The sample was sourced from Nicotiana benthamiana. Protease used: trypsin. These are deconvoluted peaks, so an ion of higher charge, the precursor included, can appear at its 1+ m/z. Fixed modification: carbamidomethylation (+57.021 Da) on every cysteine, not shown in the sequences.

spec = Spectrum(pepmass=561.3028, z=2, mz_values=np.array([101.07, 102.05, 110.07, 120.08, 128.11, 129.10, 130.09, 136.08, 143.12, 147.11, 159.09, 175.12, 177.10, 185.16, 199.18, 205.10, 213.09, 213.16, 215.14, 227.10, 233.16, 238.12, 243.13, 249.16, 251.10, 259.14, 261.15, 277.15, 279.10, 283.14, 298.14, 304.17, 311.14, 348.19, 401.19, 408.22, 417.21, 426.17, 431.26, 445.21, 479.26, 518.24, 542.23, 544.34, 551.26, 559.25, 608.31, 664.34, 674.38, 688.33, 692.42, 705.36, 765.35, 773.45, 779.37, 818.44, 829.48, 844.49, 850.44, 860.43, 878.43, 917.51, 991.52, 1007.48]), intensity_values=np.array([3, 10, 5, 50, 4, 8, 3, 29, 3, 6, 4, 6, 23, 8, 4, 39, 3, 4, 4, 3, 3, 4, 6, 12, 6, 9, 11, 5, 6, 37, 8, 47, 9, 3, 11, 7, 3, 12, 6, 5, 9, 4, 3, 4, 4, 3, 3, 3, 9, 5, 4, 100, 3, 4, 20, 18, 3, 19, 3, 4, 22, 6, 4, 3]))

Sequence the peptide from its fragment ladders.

The precursor at m/z 561.3028 with charge 2+ has a neutral mass of 1120.591 Da.

In the y series, reading runs from the C-terminus and begins at water plus a proton (19.018):
y1 147.11: +128.09 = K
y2 261.15: +114.04 = N
y3 408.22: +147.07 = F
y4 479.26: +71.04 = A
y5 608.31: +129.05 = E
y6 705.36: +97.05 = P
y7 818.44: +113.08 = L/I
y8 917.51: +99.07 = V
Remaining mass between the last y ion and MH+: 204.09 = possibly F + G (order not shown)

From a start of one proton (1.007), the b ions read from the N-terminal end:
b2 205.10: +204.09 = possibly F + G (order not shown)
b3 304.17: +99.07 = V

What the steps support is (204.09 Da)VLPEAFNK; they leave the rest open. L stands for leucine or isoleucine, which have the same mass.

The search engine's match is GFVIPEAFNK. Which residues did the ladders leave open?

Gap 204.09 -> GF (204.090)
Total: 1120.592 Da calculated, 1120.591 Da from the precursor.

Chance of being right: 0.99
Fragment ions:
  705.36 y6
  120.08 imm F
  304.17 b3
  205.10 b2
  177.10 a2
  818.44 y7
  261.15 y2
  102.05 imm E
  479.26 y4
  129.10 y1-H2O
  185.16 int VI-CO
  298.14 int PEA
  408.22 y3
  917.51 y8
  147.11 y1
  688.33 y6-NH3
  445.21 int PEAF
  213.16 int VI
  227.10 int PE
  608.31 y5
  130.09 y1-NH3
  559.25 int PEAFN